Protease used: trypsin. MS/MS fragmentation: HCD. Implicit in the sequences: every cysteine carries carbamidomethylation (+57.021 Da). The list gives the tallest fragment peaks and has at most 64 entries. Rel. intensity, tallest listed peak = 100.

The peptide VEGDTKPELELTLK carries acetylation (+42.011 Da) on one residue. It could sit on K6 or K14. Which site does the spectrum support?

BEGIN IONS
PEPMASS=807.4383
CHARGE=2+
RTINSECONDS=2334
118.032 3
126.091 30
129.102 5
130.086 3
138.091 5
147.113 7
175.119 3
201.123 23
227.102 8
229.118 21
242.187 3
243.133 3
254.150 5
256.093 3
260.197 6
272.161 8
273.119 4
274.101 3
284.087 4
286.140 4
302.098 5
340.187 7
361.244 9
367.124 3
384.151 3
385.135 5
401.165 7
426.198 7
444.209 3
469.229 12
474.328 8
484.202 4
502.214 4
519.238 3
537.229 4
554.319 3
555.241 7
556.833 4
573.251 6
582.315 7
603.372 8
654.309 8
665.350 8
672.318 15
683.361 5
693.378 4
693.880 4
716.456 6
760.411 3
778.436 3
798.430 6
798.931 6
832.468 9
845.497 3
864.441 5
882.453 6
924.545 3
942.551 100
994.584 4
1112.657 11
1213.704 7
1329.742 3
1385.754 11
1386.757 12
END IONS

Site: K6. Peptide: VEGDTK(+42.01)PELELTLK. Modification at K6 explains y(3)+ at 361.244, b(6)+ at 672.318 and y(8)+ at 942.551; modification at K14 does not.

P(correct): 90%
Ions assigned: 147.11 -> y(1)+ +K, 260.20 -> y(2)+ +L, 361.24 -> y(3)+ +T, 474.33 -> y(4)+ +L, 603.37 -> y(5)+ +E, 716.46 -> y(6)+ +L, 845.50 -> y(7)+ +E, 942.55 -> y(8)+ +P, 1112.66 -> y(9)+ +K(+42.01), 556.83 -> y(9)++, 1213.70 -> y(10)+ +T, 1385.75 -> y(12)+ +GD, 693.38 -> y(12)++, 229.12 -> b(2)+ +VE, 286.14 -> b(3)+ +G, 401.17 -> b(4)+ +D, 502.21 -> b(5)+ +T, 672.32 -> b(6)+ +K(+42.01), 129.10 -> y(1)-H2O+, 130.09 -> y(1)-NH3+, 242.19 -> y(2)-H2O+, 924.55 -> y(8)-H2O+, 484.20 -> b(5)-H2O+, 654.31 -> b(6)-H2O+, 201.12 -> a(2)+, 798.43 -> p-H2O++, 227.10 -> internal PE, 243.13 -> internal EL, 254.15 -> internal TK(+42.01)-H2O, 256.09 -> internal GDT-H2O, 272.16 -> internal TK(+42.01), 274.10 -> internal GDT, 284.09 -> internal EGD-H2O, 302.10 -> internal EGD, 340.19 -> internal PEL, 444.21 -> internal GDTK(+42.01), 469.23 -> internal PELE, 582.32 -> internal PELEL, 683.36 -> internal PELELT, 126.09 -> immonium K(ac)-NH3, 693.88 -> y(12)++ M+1, 798.93 -> p-H2O++ M+1, 1386.76 -> y(12)+ M+1